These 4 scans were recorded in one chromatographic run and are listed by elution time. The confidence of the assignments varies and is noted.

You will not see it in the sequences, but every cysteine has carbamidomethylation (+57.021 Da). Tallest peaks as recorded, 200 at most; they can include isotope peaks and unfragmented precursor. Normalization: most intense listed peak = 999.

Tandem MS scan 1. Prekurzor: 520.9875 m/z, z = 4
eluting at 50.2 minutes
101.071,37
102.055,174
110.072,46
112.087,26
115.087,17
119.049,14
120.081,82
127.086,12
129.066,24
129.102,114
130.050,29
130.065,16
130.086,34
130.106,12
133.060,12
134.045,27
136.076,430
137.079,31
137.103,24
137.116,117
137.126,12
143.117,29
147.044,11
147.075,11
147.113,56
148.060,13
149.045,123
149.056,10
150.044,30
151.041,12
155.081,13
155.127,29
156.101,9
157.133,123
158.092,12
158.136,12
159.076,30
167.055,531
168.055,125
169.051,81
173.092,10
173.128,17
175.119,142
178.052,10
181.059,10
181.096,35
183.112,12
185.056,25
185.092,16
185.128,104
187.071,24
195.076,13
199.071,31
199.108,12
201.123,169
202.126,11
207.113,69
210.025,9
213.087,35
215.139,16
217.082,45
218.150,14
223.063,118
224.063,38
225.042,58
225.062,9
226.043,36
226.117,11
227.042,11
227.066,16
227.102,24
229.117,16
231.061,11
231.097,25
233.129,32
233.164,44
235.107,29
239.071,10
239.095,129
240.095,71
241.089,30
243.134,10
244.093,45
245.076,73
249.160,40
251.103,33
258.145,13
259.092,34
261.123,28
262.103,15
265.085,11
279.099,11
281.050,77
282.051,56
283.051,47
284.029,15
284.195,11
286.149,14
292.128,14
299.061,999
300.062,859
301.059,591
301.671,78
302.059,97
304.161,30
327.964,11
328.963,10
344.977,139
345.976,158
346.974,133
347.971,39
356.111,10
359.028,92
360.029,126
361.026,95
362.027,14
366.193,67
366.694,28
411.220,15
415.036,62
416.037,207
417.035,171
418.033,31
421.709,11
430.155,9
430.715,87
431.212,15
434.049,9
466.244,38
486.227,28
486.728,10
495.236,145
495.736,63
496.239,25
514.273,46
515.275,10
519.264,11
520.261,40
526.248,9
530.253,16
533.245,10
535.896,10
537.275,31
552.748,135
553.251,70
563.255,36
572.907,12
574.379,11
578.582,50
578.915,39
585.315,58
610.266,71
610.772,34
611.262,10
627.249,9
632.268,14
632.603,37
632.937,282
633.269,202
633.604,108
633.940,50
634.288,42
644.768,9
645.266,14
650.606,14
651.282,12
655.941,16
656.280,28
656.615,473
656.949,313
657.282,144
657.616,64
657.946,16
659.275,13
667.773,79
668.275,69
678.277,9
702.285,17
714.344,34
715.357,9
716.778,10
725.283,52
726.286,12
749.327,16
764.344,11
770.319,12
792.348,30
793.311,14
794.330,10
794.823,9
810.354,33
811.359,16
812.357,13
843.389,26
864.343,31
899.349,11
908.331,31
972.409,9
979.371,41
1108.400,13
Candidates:
1. IAYQRN[Deamidated]DDDEEEAARER (85%)
2. IAYQ[Deamidated]RNDDDEEEAARER (10%)
The doubt is over which residue is modified.
Precursor error: +5.5 ppm
Cleavages seen: 14 of 16
Measured neutral mass: 2079.921 Da
Fragment matches (top candidate):
656.615 y16+++
136.076 immonium Y
656.949 y16+++ 13C
632.937 y15+++
633.269 y15+++ 13C
102.055 immonium E
495.236 y8++
657.282 y16+++ 13C2
175.119 y1
552.748 y9++
157.133 a2
633.604 y15+++ 13C2
185.128 b2
430.715 y7++
667.773 y11++
301.671 y5++
610.266 y10++
553.251 y9++ 13C
668.275 y11++ 13C
366.193 y6++
657.616 y16+++ 13C3
495.736 y8++ 13C
585.315 y5-NH3
725.283 y12++
633.940 y15+++ 13C3
578.582 y14+++
514.273 y4-NH3
578.915 y14+++ 13C
101.071 immonium Q
563.255 internal YQRN[Deamidated]
610.772 y10++ 13C
137.079 immonium Y 13C
304.161 y2
366.694 y6++ 13C
486.227 y8-H2O++
112.087 immonium R-NH3
843.389 y7-NH3
496.239 y8++ 13C2
286.149 y2-H2O
158.136 a2 13C
158.092 y1-NH3
421.709 y7-H2O++
519.264 internal AYQR
515.275 y4-NH3 13C
535.896 y13+++
794.330 y13-H2O++
716.778 y12-NH3++
486.728 y8-H2O++ 13C

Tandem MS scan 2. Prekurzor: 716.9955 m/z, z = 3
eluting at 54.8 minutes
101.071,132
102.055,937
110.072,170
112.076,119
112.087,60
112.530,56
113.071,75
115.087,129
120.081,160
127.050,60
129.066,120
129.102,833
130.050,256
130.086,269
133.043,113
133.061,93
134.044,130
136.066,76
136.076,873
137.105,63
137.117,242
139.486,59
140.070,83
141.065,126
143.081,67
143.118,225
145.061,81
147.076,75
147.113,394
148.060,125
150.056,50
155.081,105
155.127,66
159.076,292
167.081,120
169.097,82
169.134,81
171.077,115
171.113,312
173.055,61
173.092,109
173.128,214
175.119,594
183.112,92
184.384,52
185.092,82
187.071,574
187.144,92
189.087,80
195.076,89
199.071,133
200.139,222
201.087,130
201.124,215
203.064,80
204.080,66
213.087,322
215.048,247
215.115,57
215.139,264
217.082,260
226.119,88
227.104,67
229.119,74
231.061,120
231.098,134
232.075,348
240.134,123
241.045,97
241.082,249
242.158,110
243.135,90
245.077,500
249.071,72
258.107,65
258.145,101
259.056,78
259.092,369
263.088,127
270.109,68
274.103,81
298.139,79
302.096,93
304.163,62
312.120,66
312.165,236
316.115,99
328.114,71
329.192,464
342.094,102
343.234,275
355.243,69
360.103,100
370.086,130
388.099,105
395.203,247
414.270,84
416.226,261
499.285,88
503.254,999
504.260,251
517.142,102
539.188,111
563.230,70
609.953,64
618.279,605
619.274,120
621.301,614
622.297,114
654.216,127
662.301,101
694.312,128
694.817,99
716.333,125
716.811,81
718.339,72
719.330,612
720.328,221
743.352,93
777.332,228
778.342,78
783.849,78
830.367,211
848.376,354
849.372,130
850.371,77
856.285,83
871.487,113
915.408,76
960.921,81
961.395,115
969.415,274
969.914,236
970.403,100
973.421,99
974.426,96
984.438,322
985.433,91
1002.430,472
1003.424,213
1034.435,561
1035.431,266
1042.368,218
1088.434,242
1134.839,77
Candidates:
1. KAVAEEDN[Deamidated]GSIGEETDSSPGR (99%)
Precursor error: +8.9 ppm
Cleavages seen: 13 of 20
Measured neutral mass: 2147.965 Da
Fragment matches:
503.254 y5
102.055 immonium E
719.330 y7
618.279 y6
175.119 y1
1034.435 y10
1002.430 b10
329.192 y3
848.376 y8
1035.431 y10 13C
416.226 y4
504.260 y5 13C
312.165 y3-NH3
200.139 b2
720.328 y7 13C
830.367 y8-H2O
240.134 internal GSI-H2O
342.094 internal EDN[Deamidated]-H2O
258.145 internal GSI
360.103 internal EDN[Deamidated]
316.115 internal GEE
743.352 b7
183.112 b2-NH3
499.285 b5
915.408 b9
112.087 immonium R-NH3
215.115 y2-NH3

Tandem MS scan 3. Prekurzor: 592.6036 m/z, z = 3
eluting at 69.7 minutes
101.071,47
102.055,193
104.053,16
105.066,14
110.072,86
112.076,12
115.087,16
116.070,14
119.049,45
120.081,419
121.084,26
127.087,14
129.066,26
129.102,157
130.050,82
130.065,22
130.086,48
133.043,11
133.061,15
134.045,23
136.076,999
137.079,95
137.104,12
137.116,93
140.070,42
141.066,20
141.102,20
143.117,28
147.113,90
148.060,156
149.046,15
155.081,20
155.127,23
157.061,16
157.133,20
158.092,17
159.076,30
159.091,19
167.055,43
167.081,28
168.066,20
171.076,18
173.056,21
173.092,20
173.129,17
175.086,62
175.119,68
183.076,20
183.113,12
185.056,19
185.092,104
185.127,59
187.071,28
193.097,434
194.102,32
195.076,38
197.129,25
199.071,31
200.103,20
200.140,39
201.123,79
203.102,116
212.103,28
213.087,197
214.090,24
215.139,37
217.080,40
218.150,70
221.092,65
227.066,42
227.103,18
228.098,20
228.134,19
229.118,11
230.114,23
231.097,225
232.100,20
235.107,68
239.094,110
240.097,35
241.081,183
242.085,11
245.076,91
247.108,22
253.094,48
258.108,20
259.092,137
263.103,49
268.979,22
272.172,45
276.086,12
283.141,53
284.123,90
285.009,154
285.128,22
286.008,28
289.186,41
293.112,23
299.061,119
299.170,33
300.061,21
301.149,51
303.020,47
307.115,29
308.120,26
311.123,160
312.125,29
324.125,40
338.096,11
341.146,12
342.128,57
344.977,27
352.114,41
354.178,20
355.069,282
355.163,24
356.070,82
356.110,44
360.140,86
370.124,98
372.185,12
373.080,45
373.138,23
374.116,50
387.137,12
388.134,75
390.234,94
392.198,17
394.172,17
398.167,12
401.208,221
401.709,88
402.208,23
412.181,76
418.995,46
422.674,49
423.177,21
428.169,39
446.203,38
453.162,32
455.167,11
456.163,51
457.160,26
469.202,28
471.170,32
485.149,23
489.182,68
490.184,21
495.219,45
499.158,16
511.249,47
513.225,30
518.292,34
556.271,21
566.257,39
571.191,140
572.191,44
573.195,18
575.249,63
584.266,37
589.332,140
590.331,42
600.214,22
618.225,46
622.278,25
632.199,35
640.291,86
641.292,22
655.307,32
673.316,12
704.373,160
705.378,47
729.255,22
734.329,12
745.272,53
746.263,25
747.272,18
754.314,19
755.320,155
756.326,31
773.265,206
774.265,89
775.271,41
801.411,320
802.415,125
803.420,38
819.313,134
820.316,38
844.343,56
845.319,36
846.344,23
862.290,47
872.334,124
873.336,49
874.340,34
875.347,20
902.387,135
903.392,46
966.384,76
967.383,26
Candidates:
1. TEEEEEDLPDAQTAAK (99%)
Precursor error: +8.1 ppm
Cleavages seen: 12 of 15
Measured neutral mass: 1774.789 Da
Fragment matches:
801.411 y8
231.097 b2
401.208 y8++
213.087 b2-H2O
102.055 immonium E
129.102 y1-H2O
589.332 y6
802.415 y8 13C
203.102 a2
370.124 internal EEE-H2O
390.234 y4
147.113 y1
284.123 internal PDA
401.709 y8++ 13C
360.140 b3
201.123 y2-NH3
412.181 internal PDAQ
388.134 internal EEE
218.150 y2
489.182 b4
342.128 b3-H2O
283.141 internal AQT-H2O
301.149 internal AQT
374.116 internal EED
130.086 y1-NH3
862.290 b7
101.071 immonium Q
618.225 b5
356.110 internal EED-H2O
590.331 y6 13C
289.186 y3
200.140 y2-H2O
803.420 y8 13C2
584.266 internal PDAQTA
518.292 y5
471.170 b4-H2O
214.090 b2-H2O 13C
402.208 y8++ 13C2
729.255 b6-H2O
285.128 internal PDA 13C
600.214 b5-H2O
490.184 b4 13C
232.100 b2 13C
392.198 y8-H2O++
372.185 internal AQTA

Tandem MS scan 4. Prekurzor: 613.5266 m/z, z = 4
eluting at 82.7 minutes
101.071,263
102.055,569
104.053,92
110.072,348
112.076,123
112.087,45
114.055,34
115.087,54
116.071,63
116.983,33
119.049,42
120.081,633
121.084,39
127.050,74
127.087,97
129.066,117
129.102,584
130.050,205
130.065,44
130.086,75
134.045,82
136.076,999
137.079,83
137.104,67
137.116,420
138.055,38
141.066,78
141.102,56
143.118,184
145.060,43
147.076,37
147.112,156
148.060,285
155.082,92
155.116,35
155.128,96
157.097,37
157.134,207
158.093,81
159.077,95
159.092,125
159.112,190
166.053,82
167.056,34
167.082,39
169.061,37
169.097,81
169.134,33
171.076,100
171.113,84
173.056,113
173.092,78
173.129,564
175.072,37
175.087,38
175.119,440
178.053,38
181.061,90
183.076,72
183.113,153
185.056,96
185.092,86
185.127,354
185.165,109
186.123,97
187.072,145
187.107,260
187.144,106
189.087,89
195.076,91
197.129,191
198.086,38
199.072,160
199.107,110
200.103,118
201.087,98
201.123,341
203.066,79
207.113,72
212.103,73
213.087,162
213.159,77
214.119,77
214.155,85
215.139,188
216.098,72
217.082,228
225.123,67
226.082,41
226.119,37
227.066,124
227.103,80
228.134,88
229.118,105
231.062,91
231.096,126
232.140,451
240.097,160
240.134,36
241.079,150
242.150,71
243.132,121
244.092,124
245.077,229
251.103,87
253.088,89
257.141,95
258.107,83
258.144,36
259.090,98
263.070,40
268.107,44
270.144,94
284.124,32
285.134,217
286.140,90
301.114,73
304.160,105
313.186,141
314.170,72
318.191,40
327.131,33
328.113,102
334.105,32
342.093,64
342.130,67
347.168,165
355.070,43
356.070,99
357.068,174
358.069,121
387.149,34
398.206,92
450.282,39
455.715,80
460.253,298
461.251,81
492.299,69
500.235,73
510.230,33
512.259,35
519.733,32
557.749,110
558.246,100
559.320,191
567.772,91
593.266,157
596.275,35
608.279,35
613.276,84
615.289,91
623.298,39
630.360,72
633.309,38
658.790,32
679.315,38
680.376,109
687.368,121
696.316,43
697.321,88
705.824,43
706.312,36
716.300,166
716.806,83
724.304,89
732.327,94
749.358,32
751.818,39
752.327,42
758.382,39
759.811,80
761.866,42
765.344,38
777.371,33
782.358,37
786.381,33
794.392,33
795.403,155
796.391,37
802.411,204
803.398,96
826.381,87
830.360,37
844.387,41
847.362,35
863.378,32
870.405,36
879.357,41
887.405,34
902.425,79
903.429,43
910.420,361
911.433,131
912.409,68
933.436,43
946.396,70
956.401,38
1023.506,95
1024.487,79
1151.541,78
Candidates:
1. FHDKRDAEDAMDAM[Oxidation]DGAVLDGR (55%)
2. FHDKRDAEDAM[Oxidation]DAMDGAVLDGR (45%)
The doubt is over which residue is modified.
Measured neutral mass: 2450.077 Da
Fragment matches (top candidate):
120.081 immonium F
102.055 immonium E
232.140 y2
175.119 y1
110.072 immonium H
460.253 y4
285.134 b2
802.411 y8
559.320 y5
716.300 b12++
347.168 y3
593.266 b10++
244.092 internal DGA
557.749 b9++
558.246 b9++ 13C
257.141 a2
104.053 immonium M
286.140 internal LDG
228.134 internal GAV
716.806 b12++ 13C
158.093 y1-NH3
500.235 b8++
630.360 y6
112.087 immonium R-NH3
121.084 immonium F 13C
751.818 b13++
782.358 b6-NH3
258.144 a2 13C
387.149 internal AEDA
334.105 internal DAM[Oxidation]
658.790 b11++

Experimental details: The sample was obtained from Homo sapiens. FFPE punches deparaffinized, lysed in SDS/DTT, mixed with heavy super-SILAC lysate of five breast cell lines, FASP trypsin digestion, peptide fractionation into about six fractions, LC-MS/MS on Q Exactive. The digest was prepared with trypsin. The experiment used HCD for fragmentation.